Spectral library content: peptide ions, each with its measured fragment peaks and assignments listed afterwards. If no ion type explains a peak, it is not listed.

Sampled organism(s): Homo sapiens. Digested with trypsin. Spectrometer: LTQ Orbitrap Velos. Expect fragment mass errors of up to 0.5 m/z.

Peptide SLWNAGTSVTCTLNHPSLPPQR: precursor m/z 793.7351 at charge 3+
MZ=387.01|INT=4 = b_3
MZ=501.06|INT=2 = b_4
MZ=554.14|INT=3 = b_5-H2O
MZ=555.09|INT=9 = b_5-NH3
MZ=555.98|INT=1 = b_5-NH3 isotope
MZ=572.10|INT=19 = b_5
MZ=573.06|INT=4 = b_5 isotope
MZ=721.09|INT=27 = y_20-H2O^3+
MZ=726.99|INT=100 = y_20^3+
MZ=732.68|INT=3 = y_13^2+
MZ=781.95|INT=35 = y_14^2+
MZ=825.37|INT=19 = y_15^2+
MZ=875.90|INT=13 = y_16^2+
MZ=895.47|INT=10 = y_17-H2O^2+
MZ=904.27|INT=66 = y_17^2+
MZ=930.95|INT=3 = y_18-H2O^2+
MZ=939.78|INT=13 = y_18^2+
MZ=996.94|INT=47 = y_19^2+
MZ=1081.27|INT=4 = y_20-H2O^2+
MZ=1089.80|INT=35 = y_20^2+
Estimated confidence: firm